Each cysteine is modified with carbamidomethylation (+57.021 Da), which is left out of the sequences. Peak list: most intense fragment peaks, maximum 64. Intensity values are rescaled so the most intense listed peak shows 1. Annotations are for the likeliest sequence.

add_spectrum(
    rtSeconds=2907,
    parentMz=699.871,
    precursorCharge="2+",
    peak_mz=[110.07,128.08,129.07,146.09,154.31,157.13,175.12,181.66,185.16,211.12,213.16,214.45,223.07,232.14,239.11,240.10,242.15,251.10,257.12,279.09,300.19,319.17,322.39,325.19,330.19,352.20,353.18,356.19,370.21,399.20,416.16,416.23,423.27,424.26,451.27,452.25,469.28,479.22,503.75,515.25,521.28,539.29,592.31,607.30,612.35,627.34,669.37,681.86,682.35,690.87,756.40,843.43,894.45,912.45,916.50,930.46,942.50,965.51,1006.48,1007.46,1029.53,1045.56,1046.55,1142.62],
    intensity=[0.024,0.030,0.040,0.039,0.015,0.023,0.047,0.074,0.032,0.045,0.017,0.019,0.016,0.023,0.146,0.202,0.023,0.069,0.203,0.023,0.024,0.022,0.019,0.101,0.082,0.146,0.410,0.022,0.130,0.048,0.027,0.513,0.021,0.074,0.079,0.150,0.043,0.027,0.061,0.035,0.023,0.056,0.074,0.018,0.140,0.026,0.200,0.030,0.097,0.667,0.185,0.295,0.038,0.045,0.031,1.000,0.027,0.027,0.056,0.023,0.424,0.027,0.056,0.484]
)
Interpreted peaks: 175.12 -> y(1), 232.14 -> y(2), 319.17 -> y(3), 416.23 -> y(4), 612.35 -> y(6), 669.37 -> y(7), 756.40 -> y(8), 843.43 -> y(9), 930.46 -> y(10), 1029.53 -> y(11), 1142.62 -> y(12), 257.12 -> b(2), 370.21 -> b(3), 469.28 -> b(4), 399.20 -> y(4)-NH3, 912.45 -> y(10)-H2O, 627.34 -> y(13)-NH3++, 239.11 -> b(2)-H2O, 240.10 -> b(2)-NH3, 352.20 -> b(3)-H2O, 353.18 -> b(3)-NH3, 451.27 -> b(4)-H2O, 452.25 -> b(4)-NH3, 539.29 -> b(5)-NH3, 965.51 -> b(10)-H2O, 690.87 -> parent-H2O++, 185.16 -> int(LV-CO), 213.16 -> int(LV), 242.15 -> int(QL), 300.19 -> int(LVS)
Interpretation: QQLVSSSGPVPSGR
Est. probability: 99%
PTMs: none
Chemical formula: C58H99N19O21
Matched intensity: 81%
Bond coverage: 11 of 13
Protein: Possible arylsulfatase AtsA (Aryl-sulfate sulphohydrolase) (Arylsulphatase) (atsA, P95059)
Location: 671-684
Measured neutral mass: 1397.727 Da

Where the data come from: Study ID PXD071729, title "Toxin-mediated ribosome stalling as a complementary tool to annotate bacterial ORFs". The sample is from Mycobacterium tuberculosis H37Rv. The study uses induction of the ribosome-stalling toxin VapC4 in Mycobacterium tuberculosis to find newly synthesized proteins and help annotate open reading frames. A vapC4 expression plasmid was induced (or not) with anhydrotetracycline in a parental strain and a vapBC4 deletion strain, and nascent proteins were labelled and enriched. Cultures induced with anhydrotetracycline 36 h, labelled with azidohomoalanine 12 h; newly synthesized proteins captured on alkyne click-chemistry resin, on-column trypsin digestion; label-free LC-MS/MS on Orbitrap Eclipse. Cleavage enzyme: trypsin. The instrument in this experiment was Orbitrap Eclipse.